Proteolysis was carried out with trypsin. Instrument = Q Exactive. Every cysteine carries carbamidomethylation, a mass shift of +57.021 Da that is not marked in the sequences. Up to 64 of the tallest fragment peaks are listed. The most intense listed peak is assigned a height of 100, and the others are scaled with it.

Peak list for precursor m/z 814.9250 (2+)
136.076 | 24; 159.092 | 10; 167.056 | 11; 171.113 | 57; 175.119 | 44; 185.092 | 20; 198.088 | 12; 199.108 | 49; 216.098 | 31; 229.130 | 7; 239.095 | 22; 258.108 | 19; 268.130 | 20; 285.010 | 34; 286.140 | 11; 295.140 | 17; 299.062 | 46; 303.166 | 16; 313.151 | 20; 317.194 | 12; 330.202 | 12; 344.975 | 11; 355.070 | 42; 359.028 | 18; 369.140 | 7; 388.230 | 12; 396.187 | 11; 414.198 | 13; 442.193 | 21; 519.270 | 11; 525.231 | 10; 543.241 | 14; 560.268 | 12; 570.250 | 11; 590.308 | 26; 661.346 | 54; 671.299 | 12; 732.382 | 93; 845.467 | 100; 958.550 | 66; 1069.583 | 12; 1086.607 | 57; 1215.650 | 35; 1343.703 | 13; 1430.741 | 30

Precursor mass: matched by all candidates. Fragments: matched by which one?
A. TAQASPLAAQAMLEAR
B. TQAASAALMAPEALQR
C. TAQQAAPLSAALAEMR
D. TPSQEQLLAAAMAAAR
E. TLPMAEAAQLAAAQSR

The answer is D. Matching the b and y ions to the spectrum gives 1 for A, 1 for B, 1 for C, 18 for D and 1 for E.

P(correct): 99%
Peak annotations: 171.11 a2 | 175.12 y1 | 185.09 int PS | 198.09 int SQ-H2O | 199.11 b2 | 216.10 int SQ | 229.13 y2-NH3 | 258.11 int QE | 268.13 b3-H2O | 286.14 b3 | 295.14 int PSQ-H2O | 313.15 int PSQ | 317.19 y3 | 388.23 y4 | 396.19 b4-H2O | 414.20 b4 | 442.19 int PSQE | 519.27 y5 | 525.23 b5-H2O | 543.24 b5 | 570.25 int PSQEQ | 590.31 y6 | 661.35 y7 | 671.30 b6 | 732.38 y8 | 845.47 y9 | 958.55 y10 | 1069.58 y11-NH3 | 1086.61 y11 | 1215.65 y12 | 1343.70 y13 | 1430.74 y14